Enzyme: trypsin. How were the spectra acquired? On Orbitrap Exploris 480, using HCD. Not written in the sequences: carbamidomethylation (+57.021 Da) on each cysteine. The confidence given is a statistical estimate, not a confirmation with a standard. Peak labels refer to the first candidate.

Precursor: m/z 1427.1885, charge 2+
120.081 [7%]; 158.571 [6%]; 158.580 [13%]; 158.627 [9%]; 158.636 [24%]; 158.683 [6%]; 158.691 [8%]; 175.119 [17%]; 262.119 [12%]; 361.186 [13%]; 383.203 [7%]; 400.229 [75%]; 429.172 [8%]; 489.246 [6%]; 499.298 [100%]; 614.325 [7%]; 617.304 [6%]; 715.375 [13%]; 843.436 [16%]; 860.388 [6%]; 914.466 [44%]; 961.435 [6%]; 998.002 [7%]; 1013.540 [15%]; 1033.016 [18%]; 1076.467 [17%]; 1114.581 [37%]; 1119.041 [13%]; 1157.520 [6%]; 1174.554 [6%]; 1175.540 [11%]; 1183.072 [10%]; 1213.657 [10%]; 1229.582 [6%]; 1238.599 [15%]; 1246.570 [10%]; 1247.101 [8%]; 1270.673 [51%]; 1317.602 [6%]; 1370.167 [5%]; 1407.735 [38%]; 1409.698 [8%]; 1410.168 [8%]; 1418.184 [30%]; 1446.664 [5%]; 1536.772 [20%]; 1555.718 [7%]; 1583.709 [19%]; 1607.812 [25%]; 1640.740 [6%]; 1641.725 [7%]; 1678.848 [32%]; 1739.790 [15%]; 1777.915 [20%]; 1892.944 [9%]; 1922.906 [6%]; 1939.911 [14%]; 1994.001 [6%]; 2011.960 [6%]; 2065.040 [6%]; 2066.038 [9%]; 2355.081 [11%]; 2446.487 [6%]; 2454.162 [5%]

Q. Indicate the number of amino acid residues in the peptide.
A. The peptide has 29 residues.

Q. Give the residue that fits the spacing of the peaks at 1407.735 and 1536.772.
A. The difference is 129.037, which corresponds to glutamate (E), residue mass 129.043.

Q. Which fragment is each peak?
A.
* 175.119 = y1
* 400.229 = y4
* 499.298 = y5
* 614.325 = y6
* 715.375 = y7
* 843.436 = y8
* 914.466 = y9
* 1013.540 = y10
* 1114.581 = y11
* 1213.657 = y12
* 1270.673 = y13
* 1407.735 = y14
* 1536.772 = y15
* 1607.812 = y16
* 1678.848 = y17
* 1777.915 = y18
* 1892.944 = y19
* 1994.001 = y20
* 2065.040 = y21
* 1033.016 = y21(2+)
* 1119.041 = y23(2+)
* 1183.072 = y24(2+)
* 1247.101 = y25(2+)
* 1370.167 = y27(2+)
* 262.119 = b3
* 361.186 = b4
* 489.246 = b5
* 617.304 = b6
* 860.388 = b9
* 961.435 = b10
* 1076.467 = b11
* 1175.540 = b12
* 1246.570 = b13
* 1317.602 = b14
* 1583.709 = b16
* 1640.740 = b17
* 1739.790 = b18
* 1939.911 = b20
* 2355.081 = b24
* 2454.162 = b25
* 383.203 = y4-NH3
* 1174.554 = y24-NH3(2+)
* 1157.520 = b12-H2O
* 1555.718 = a16
* 1418.184 = parent-H2O(2+)
* 429.172 = internal QQGD
* 120.081 = F immonium
* 2066.038 = y21 iso1

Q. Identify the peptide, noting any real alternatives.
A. GGFVQQGDATDVAAEHGVTVAQTDVPGAR - very high, 99%

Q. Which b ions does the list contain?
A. b3, b4, b5, b6, b9, b10, b11, b12, b13, b14, b16, b17, b18, b20, b24 and b25.

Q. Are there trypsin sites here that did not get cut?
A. Zero.

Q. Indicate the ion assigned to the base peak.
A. The peak at m/z 499.298 is y5: the last 5 residues (VPGAR), charge 1+.